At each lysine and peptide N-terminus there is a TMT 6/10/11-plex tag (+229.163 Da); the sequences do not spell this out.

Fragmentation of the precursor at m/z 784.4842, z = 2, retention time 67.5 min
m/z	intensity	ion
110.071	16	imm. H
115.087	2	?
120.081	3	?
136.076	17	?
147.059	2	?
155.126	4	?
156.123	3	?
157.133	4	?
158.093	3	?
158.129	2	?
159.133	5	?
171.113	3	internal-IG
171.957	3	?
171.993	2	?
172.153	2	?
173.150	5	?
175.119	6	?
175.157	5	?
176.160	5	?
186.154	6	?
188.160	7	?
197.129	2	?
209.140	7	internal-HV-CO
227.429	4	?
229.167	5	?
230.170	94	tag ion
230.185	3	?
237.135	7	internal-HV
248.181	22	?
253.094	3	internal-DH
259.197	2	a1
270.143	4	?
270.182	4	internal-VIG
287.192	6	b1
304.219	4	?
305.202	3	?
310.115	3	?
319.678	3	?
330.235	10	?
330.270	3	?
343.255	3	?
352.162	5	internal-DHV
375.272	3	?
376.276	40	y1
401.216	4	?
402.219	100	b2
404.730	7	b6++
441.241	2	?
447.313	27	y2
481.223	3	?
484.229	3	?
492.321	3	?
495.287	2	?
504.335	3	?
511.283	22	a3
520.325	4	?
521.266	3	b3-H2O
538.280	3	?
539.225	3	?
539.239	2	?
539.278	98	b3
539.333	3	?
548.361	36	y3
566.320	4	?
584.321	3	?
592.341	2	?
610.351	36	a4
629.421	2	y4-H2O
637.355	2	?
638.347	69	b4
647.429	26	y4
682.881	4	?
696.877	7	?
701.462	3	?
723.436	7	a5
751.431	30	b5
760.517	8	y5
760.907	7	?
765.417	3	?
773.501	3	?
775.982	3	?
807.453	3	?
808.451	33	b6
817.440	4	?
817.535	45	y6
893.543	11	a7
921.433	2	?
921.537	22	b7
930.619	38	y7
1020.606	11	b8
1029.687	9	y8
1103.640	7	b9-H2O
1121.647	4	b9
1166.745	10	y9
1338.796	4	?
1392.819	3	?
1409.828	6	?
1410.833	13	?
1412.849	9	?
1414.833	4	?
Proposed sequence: GDHVIGIVTAK
Chance of being right: 99%
Elemental formula: C65[13C]8H124N16[15N]2O19
Calculated monoisotopic mass: 1566.9499 Da
Error: +2.5 ppm
Intensity explained: 75%
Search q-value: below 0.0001
Species: Homo sapiens
Order taken from the database: none

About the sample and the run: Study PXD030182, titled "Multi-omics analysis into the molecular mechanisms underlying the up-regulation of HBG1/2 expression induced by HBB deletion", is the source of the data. Sample origin: Homo sapiens. Recorded for this sample: strain: HUDEP2; material: cells; mixed conditions: wild type and HBB knockout. Protein digestion was performed with trypsin. Acquired on LTQ Orbitrap with HCD.